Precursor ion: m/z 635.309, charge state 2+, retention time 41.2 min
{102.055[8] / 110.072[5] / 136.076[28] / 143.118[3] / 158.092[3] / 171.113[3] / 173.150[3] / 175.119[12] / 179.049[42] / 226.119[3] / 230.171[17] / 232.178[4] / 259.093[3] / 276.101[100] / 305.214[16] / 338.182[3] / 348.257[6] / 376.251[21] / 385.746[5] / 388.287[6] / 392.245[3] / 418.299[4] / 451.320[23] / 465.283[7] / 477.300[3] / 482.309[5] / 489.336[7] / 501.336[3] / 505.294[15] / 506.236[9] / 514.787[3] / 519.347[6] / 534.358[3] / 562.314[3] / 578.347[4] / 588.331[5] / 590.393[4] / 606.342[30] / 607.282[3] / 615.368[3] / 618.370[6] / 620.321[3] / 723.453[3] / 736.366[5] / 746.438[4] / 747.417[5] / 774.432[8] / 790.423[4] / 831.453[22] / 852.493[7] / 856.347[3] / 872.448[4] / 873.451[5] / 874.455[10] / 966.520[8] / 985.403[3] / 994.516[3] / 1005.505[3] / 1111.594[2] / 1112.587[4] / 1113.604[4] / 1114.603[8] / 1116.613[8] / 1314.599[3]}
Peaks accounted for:
y1+ 179.049
y2+ 276.101
b1+ 376.251
b2+ 505.294
b3+ 606.342
b5+ 774.432
b6+ 831.453
b7+ 994.516
b3-H2O+ 588.331
a1+ 348.257
a2+ 477.300
a3+ 578.347
a5+ 746.438
a7+ 966.520
internal-PAG 226.119
E immonium 102.055
Y immonium 136.076
tag ion 305.214
Best hit: (+304.21)-AETPAGYPC(+57.02) (confidence 99%)
Modified residues: a TMTpro tag on the N-terminus and carbamidomethylation on C9; Calculated mass: 1268.6032 Da; Intensity explained: 58%; Backbone bonds with an ion: 7 of 8; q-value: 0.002; Peptide ends: one end was not made by the enzyme; Order not shown by the fragments: P4-A5

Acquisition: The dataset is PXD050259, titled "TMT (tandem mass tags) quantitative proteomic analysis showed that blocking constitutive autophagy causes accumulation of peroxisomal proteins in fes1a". In terms of species, the sample is from Arabidopsis thaliana. Recorded for this sample: material: seedlings; medium: MS solid medium. Peptides were generated by digestion with trypsin. Fragmentation: HCD; instrument: Q Exactive HF.